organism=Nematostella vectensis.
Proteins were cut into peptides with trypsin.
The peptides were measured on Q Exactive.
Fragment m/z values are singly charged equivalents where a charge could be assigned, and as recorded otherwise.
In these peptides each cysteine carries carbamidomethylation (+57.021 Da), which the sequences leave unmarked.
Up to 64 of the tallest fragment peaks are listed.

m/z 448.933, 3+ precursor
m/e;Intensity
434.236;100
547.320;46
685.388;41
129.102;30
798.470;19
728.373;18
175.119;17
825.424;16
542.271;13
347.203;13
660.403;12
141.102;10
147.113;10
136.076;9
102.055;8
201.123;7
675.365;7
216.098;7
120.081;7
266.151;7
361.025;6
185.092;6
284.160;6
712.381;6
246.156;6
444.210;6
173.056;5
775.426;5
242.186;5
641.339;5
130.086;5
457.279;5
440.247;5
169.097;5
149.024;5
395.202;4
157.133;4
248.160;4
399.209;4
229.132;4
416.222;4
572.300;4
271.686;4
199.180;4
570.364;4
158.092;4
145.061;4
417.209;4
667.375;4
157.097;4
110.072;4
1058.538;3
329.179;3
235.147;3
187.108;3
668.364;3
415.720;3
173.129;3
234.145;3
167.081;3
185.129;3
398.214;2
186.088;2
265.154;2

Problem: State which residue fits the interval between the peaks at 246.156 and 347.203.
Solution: Gap: 101.047 | Match: threonine (T) | Residue mass: 101.048

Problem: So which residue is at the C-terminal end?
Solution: R (arginine).

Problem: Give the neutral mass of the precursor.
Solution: Computed: 1343.777 Da. Method: (m/z − 1.00728) × 3.

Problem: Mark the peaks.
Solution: y1-NH3 at 158.092; internal IS-CO at 173.129; y1 at 175.119; internal IS at 201.123; internal TN at 216.098; y2-NH3 at 229.132; b2 at 242.186; y2 at 246.156; internal TNI at 329.179; y3 at 347.203; y4-H2O at 416.222; y4-NH3 at 417.209; y4 at 434.236; b4-NH3 at 440.247; internal TNID at 444.210; b4 at 457.279; y5 at 547.320; b5 at 570.364; y6 at 660.403; b6-H2O at 667.375; b6-NH3 at 668.364; b6 at 685.388; y7 at 775.426; b7 at 798.470

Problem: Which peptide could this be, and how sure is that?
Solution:
* LKTNIDIISTAR (confidence 0.98)

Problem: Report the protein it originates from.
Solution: Multifunctional protein CAD (NEMVEDRAFT_v1g189113, A7SF31), residues 1458 to 1469 (other genes whose proteins hold it: 1).

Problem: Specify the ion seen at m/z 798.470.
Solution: The m/z 798.470 peak is b7, meaning the first 7 residues (LKTNIDI), charge 1+.

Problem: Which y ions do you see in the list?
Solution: y1, y2, y3, y4, y5, y6 and y7.

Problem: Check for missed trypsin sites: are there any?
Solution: 1 skipped, after K2.